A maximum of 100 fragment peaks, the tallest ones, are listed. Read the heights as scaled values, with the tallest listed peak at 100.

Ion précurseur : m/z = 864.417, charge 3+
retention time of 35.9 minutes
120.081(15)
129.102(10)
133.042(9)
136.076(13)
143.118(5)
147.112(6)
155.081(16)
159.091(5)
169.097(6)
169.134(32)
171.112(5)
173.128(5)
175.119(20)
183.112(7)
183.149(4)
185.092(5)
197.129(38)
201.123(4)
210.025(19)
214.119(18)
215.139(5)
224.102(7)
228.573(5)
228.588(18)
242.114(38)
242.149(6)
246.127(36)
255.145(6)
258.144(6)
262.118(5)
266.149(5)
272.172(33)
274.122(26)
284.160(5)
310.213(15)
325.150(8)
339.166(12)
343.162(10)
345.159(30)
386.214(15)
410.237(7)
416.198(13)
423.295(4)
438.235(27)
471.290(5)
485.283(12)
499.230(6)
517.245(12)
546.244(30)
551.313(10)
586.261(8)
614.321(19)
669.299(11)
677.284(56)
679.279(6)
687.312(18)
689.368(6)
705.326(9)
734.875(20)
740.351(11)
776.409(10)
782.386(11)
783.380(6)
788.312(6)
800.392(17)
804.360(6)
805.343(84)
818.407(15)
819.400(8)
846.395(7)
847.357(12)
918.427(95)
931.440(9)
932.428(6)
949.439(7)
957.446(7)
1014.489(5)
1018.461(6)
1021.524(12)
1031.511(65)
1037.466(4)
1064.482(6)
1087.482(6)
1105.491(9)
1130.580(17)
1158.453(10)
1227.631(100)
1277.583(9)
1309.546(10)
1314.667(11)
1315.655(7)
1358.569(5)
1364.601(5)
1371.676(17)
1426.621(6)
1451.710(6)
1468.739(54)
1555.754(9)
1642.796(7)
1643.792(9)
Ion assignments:
y10: 1227.631
y7: 918.427
y6: 805.343
y8: 1031.511
y5: 677.284
y13: 1468.739
internal-PV: 197.129
internal-SPG: 242.114
a2: 246.127
y2: 272.172
internal-PV-CO: 169.134
y4: 546.244
b3: 345.159
internal-PGSPV: 438.235
b2: 274.122
y13^2+: 734.875
y1: 175.119
y10^2+: 614.321
b7-H2O: 687.312
y9: 1130.580
b8-H2O: 800.392
y12: 1371.676
internal-PG: 155.081
internal-PVI: 310.213
y3: 386.214
b8: 818.407
b4: 416.198
b5: 517.245
internal-PGSP: 339.166
y11: 1314.667
b7: 705.326
b13: 1277.583
b9-H2O: 931.440
a1: 133.042
y15 isotope: 1643.792
y14: 1555.754
b11-H2O: 1105.491
b6-H2O: 586.261
y15: 1642.796
internal-SPG-H2O: 224.102
b9: 949.439
y6-NH3: 788.312
internal-LQ: 242.149
b10-H2O: 1018.461
y2-NH3: 255.145
y13-NH3: 1451.710
b5-H2O: 499.230
internal-SPV: 284.160
internal-SP: 185.092
internal-SPV-H2O: 266.149
internal-TL: 215.139
y8-NH3: 1014.489
internal-PVIL: 423.295
Candidates: {"C(cam)LAATSTLMSSPGSPVILQMC(cam)NPR": "99%"}
Elemental formula: C107H183N31O35S4
Calculated monoisotopic mass: 2590.2376 Da
Bond coverage: 21 of 23
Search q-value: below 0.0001
Source protein: Polypeptide N-acetylgalactosaminyltransferase 16 (GALNT16, Q8N428)
Organism: Homo sapiens
Observed mass: 2590.229 Da

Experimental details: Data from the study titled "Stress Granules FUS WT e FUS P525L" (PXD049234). Sample species: Homo sapiens. Conditions of this sample: material: stress granule immunoprecipitate; genotype: FUS P525L; treatment: anti-GFP pull-down (GFP-G3BP1); stress: sodium arsenite 0.5 mM. Protease used: trypsin. Acquisition details: instrument Orbitrap Exploris 480, fragmentation HCD.